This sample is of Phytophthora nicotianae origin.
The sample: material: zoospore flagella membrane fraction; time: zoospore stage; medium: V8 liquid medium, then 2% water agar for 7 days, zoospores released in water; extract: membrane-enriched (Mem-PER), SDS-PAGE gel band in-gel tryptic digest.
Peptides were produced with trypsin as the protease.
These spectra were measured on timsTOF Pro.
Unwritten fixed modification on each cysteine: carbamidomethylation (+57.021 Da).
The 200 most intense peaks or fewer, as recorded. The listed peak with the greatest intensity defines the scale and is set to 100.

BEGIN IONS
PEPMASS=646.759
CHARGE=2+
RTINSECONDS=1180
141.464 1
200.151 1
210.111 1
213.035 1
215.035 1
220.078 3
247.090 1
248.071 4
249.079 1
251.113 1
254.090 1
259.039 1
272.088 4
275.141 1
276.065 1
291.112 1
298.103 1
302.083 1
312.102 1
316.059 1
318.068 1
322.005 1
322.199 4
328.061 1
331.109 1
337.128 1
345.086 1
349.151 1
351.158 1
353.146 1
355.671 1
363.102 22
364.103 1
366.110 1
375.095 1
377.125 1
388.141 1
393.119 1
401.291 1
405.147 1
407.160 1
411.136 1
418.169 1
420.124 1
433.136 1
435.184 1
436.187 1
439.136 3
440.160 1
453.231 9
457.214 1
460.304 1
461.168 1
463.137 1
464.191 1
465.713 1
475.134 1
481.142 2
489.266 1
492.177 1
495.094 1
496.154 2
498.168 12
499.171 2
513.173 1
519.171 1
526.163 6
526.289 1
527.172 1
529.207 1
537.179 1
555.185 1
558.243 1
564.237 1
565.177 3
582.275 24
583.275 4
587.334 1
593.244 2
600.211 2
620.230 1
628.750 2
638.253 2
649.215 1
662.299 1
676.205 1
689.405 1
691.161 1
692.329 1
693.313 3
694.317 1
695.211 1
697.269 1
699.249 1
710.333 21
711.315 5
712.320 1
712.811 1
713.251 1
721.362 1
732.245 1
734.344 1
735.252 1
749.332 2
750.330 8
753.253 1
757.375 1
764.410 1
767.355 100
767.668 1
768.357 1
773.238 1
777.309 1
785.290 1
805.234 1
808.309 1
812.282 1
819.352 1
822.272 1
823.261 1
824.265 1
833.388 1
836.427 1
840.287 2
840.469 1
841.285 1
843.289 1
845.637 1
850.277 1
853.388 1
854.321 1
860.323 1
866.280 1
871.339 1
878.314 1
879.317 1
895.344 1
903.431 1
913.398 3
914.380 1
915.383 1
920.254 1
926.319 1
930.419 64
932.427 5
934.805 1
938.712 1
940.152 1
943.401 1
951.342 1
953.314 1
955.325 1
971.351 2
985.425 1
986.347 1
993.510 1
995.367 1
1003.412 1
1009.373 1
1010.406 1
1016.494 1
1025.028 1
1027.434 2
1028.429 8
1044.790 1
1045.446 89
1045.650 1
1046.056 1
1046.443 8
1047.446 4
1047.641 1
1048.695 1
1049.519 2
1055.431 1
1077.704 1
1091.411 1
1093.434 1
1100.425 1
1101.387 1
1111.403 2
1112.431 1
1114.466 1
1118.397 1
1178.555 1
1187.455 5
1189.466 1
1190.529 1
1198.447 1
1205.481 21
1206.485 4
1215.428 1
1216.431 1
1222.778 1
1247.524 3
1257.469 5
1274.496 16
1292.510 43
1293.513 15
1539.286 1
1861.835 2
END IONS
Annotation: 453.231 -> y3, 582.275 -> y4, 710.333 -> y5, 355.671 -> y5^2+, 767.355 -> y6, 930.419 -> y7, 465.713 -> y7^2+, 1045.446 -> y8, 1205.481 -> y9, 248.071 -> b2, 363.102 -> b3, 526.163 -> b4, 840.287 -> b7, 1118.397 -> b9, 692.329 -> y5-H2O, 693.313 -> y5-NH3, 750.330 -> y6-NH3, 913.398 -> y7-NH3, 1027.434 -> y8-H2O, 1028.429 -> y8-NH3, 345.086 -> b3-H2O, 565.177 -> b5-H2O, 822.272 -> b7-H2O, 823.261 -> b7-NH3, 953.314 -> b8-H2O, 220.078 -> a2, 498.168 -> a4, 1292.510 -> precursor, 276.065 -> int. CD, 349.151 -> int. YGQ, 496.154 -> int. CDYG, 364.103 -> b3 M+1, 499.171 -> a4 M+1, 583.275 -> y4 M+1, 694.317 -> y5-NH3 M+1, 768.357 -> y6 M+1, 824.265 -> b7-NH3 M+1, 841.285 -> b7 M+1, 1046.443 -> y8 M+1, 1047.446 -> y8 M+2, 1206.485 -> y9 M+1, 1293.513 -> precursor M+1
Ranked matches: {"SCDYGQEMFR": "99%"}
Intensity explained: 77%
Backbone bonds with an ion: 8 of 9
Stretches of unproven order: M8-F9